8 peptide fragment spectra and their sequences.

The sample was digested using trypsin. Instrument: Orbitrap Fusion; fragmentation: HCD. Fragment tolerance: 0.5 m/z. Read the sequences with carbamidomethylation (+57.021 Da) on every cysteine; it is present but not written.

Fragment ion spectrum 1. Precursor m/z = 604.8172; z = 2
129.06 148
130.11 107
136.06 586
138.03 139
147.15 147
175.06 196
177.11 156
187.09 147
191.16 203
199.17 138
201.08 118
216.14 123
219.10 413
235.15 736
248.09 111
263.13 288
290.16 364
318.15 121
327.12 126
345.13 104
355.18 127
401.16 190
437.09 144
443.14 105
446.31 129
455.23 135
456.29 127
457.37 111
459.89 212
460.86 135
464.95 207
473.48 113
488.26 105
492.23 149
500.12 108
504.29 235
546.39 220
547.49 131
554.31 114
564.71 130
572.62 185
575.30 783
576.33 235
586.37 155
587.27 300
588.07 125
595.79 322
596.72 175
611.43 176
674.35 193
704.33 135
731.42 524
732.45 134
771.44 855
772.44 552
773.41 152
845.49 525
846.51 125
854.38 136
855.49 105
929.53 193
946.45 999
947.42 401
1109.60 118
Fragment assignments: 175.06 y1+ +R, 504.29 y4+ +SLE, 575.30 y5+ +A, 674.35 y6+ +V, 731.42 y7+ +G, 845.49 y8+ +N, 946.45 y9+ +T, 1109.60 y10+ +Y, 263.13 b2+ +VY, 235.15 a2+, 595.79 precursor-H2O++, 136.06 immonium Y, 576.33 y5+ isotope, 732.45 y7+ isotope, 846.51 y8+ isotope, 947.42 y9+ isotope
Plausible peptides:
1. VYTNGVASLER (confidence 0.99)
Order taken from the database: S8-E10

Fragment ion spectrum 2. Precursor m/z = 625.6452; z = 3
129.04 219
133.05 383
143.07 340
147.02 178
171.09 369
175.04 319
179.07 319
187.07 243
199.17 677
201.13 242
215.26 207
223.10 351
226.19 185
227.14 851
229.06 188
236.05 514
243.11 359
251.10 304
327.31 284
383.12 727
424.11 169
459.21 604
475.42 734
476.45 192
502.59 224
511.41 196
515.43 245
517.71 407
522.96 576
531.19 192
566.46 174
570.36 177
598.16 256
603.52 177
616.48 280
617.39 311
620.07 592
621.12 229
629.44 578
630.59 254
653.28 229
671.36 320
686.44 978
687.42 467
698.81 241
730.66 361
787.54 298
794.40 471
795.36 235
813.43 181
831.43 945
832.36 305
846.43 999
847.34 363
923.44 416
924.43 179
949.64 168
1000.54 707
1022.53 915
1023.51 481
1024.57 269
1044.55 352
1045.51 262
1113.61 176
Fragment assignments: 175.04 y1+ +R, 459.21 y4+ +GQV, 629.44 y6+ +GI, 686.44 y7+ +G, 846.43 y8+ +C, 1044.55 y10+ +PT, 522.96 y10++, 653.28 y12++ +TC, 229.06 b5++, 570.36 b6+ +I, 671.36 b7+ +T, 831.43 b8+ +C, 515.43 b10++ +PT, 813.43 b8-H2O+, 630.59 y6+ isotope, 687.42 y7+ isotope, 832.36 b8+ isotope, 847.34 y8+ isotope, 1045.51 y10+ isotope
Plausible peptides:
1. KGSSPITCPTCGGIGQVR (confidence 0.99)
Order taken from the database: K1-P5, P9-T10, G13-I14, G15-V17

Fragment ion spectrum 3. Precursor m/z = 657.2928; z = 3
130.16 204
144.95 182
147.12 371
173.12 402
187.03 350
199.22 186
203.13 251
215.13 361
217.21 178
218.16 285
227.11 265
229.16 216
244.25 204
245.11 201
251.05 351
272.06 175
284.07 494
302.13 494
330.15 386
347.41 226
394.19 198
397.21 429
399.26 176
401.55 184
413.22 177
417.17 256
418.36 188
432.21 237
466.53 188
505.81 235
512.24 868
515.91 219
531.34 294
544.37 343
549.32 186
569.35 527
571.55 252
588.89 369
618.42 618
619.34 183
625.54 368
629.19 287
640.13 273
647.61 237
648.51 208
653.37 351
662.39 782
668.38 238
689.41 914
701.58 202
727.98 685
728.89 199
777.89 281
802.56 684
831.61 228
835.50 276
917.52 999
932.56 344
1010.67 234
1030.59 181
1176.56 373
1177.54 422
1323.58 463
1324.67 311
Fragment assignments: 147.12 y1+ +K, 432.21 y3+ +WV, 569.35 y4+ +H, 668.38 y5+ +V, 831.61 y6+ +Y, 932.56 y7+ +T, 531.34 y8++ +E, 1176.56 y9+ +D, 588.89 y9++, 1323.58 y10+ +F, 662.39 y10++, 727.98 y11++ +M, 173.12 b2+ +DG, 302.13 b3+ +E, 417.17 b4+ +D, 701.58 b12++, 130.16 y1-NH3+, 229.16 y2-NH3+, 284.07 b3-H2O+, 629.19 b6-H2O+, 1324.67 y10+ isotope
Plausible peptides:
1. DGEDVMFDETYVHWVK (confidence 0.99)
Order taken from the database: D1-G2, W14-V15

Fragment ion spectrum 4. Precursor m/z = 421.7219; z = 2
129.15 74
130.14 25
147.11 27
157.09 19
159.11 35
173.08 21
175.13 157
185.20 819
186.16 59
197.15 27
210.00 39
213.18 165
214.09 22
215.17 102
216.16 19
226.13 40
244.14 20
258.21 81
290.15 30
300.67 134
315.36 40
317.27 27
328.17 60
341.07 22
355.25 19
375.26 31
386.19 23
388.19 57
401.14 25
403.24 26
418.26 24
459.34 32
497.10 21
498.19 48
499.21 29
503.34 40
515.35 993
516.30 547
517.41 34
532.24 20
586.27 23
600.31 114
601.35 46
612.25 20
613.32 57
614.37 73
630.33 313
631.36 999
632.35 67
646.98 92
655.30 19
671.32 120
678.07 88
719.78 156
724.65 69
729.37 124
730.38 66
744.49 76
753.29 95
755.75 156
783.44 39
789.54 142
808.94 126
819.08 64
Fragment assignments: 175.13 y1+ +R, 290.15 y2+ +D, 418.26 y3+ +Q, 515.35 y4+ +P, 258.21 y4++, 630.33 y5+ +D, 729.37 y6+ +V, 213.18 b2+ +IV, 328.17 b3+ +D, 157.09 y1-H2O+, 612.25 y5-H2O+, 613.32 y5-NH3+, 185.20 a2+, 730.38 y6+ isotope
Plausible peptides:
1. IVDPQDR (confidence 0.99)
Order taken from the database: none

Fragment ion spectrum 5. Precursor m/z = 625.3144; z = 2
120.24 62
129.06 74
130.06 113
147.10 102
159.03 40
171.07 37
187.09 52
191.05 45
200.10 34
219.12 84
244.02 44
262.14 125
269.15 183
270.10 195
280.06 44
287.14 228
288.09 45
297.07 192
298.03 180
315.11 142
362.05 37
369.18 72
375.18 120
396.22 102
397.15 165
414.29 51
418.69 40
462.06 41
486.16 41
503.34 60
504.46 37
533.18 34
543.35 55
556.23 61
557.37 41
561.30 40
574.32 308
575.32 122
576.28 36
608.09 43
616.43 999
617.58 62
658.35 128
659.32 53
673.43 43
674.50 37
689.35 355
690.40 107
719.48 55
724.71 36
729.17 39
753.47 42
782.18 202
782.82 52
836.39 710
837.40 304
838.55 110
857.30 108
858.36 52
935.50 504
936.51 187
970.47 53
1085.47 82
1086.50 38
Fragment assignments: 147.10 y1+ +K, 262.14 y2+ +D, 375.18 y3+ +L, 503.34 y4+ +Q, 574.32 y5+ +A, 689.35 y6+ +D, 836.39 y7+ +F, 418.69 y7++, 935.50 y8+ +V, 315.11 b2+ +QW, 414.29 b3+ +V, 561.30 b4+ +F, 129.06 y1-H2O+, 130.06 y1-NH3+, 244.02 y2-H2O+, 486.16 y4-NH3+, 556.23 y5-H2O+, 297.07 b2-H2O+, 396.22 b3-H2O+, 397.15 b3-NH3+, 543.35 b4-H2O+, 658.35 b5-H2O+, 857.30 b7-H2O+, 970.47 b8-H2O+, 1085.47 b9-H2O+, 287.14 a2+, 533.18 a4+, 616.43 precursor-H2O++, 159.03 immonium W, 575.32 y5+ isotope, 690.40 y6+ isotope, 837.40 y7+ isotope, 936.51 y8+ isotope
Plausible peptides:
1. QWVFDAQLDK (confidence 0.99)
Order taken from the database: Q1-W2

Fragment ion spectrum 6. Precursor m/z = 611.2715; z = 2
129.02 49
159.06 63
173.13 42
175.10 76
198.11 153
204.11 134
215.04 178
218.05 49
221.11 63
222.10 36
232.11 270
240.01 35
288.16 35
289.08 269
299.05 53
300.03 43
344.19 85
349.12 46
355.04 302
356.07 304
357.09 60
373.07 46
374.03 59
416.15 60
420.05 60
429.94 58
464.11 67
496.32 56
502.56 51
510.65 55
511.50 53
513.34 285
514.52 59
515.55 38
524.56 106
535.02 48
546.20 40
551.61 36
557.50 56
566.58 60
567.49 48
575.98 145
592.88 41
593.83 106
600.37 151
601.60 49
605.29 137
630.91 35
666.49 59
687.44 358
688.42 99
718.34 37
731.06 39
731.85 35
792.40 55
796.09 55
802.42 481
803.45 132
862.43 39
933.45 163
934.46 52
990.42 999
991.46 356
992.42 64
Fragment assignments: 175.10 y1+ +R, 288.16 y2+ +L, 416.15 y3+ +Q, 513.34 y4+ +P, 600.37 y5+ +S, 687.44 y6+ +S, 344.19 y6++, 802.42 y7+ +D, 933.45 y8+ +M, 990.42 y9+ +G, 575.98 y10++ +C, 232.11 b2+ +AC, 289.08 b3+ +G, 420.05 b4+ +M, 496.32 y4-NH3+, 215.04 b2-NH3+, 204.11 a2+, 514.52 y4+ isotope, 688.42 y6+ isotope, 803.45 y7+ isotope, 991.46 y9+ isotope
Plausible peptides:
1. ACGMDSSPQLR (confidence 0.99)
Order taken from the database: none

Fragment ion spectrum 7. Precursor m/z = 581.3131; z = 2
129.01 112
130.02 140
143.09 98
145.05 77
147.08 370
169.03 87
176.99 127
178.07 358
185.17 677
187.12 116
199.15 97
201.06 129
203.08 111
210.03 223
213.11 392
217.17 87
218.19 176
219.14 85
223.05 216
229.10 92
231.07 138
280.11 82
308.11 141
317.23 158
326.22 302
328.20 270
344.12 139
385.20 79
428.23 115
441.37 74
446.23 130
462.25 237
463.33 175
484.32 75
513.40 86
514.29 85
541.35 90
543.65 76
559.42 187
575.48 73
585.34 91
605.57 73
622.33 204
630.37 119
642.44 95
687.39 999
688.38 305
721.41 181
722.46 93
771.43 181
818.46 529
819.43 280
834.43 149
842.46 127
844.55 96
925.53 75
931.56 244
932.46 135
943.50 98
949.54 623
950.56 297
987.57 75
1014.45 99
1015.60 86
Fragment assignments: 147.08 y1+ +K, 317.23 y3+ +GI, 446.23 y4+ +E, 559.42 y5+ +I, 630.37 y6+ +A, 687.39 y7+ +G, 818.46 y8+ +M, 931.56 y9+ +L, 231.07 b2+ +ET, 344.12 b3+ +L, 428.23 y4-H2O+, 541.35 y5-H2O+, 213.11 b2-H2O+, 326.22 b3-H2O+, 585.34 b6-H2O+, 203.08 a2+, 987.57 a10+, 688.38 y7+ isotope, 819.43 y8+ isotope, 932.46 y9+ isotope
Plausible peptides:
1. ETLMGAIEGIK (confidence 0.99)
Order taken from the database: E1-T2, G9-I10

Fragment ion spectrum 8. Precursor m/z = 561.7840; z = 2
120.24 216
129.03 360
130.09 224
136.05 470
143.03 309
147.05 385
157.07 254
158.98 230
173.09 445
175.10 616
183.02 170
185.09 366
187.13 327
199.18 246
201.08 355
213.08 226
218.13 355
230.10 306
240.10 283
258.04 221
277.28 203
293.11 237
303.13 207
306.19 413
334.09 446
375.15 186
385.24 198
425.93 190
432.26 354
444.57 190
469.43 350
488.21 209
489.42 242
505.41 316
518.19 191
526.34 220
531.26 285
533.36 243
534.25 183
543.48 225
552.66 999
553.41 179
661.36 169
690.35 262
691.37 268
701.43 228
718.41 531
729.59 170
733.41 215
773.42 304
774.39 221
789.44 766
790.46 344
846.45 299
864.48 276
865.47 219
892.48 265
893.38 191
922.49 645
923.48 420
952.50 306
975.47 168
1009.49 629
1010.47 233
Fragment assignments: 147.05 y1+ +K, 375.15 y3+ +PM, 432.26 y4+ +G, 533.36 y5+ +T, 661.36 y6+ +Q, 718.41 y7+ +G, 865.47 y8+ +F, 922.49 y9+ +G, 1009.49 y10+ +S, 505.41 y10++, 201.08 b2+ +LS, 258.04 b3+ +G, 691.37 b7+, 129.03 y1-H2O+, 240.10 b3-H2O+, 173.09 a2+, 230.10 a3+, 552.66 precursor-H2O++, 120.24 immonium F, 923.48 y9+ isotope, 1010.47 y10+ isotope
Plausible peptides:
1. LSGFGQTGPMK (confidence 0.99)
Order taken from the database: P9-M10